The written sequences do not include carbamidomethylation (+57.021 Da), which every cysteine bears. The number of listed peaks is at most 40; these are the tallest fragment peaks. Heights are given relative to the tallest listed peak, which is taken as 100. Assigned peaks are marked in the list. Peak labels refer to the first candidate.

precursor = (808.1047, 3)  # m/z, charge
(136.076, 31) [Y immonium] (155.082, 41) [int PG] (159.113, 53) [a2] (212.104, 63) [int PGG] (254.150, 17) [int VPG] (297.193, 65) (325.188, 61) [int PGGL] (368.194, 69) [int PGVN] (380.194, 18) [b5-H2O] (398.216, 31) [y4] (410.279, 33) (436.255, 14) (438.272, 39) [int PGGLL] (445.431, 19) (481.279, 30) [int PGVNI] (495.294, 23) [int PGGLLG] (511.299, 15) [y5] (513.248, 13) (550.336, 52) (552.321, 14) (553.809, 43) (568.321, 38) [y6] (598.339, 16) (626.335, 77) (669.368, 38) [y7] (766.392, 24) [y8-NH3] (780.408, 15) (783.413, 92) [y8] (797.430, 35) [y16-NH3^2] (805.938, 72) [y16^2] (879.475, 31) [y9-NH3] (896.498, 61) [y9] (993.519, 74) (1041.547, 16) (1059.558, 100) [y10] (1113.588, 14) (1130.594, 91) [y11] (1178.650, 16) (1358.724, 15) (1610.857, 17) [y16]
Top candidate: SVPGGLLGMPGVNIAYLNTGIGGHK
Confidence: probable
Share of listed intensity explained: 69%
From protein: Transcriptional repressor p66-beta (GATAD2B, Q8WXI9)
Protein positions: 540-564

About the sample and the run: Material from Homo sapiens was analysed. Fragmentation type: HCD.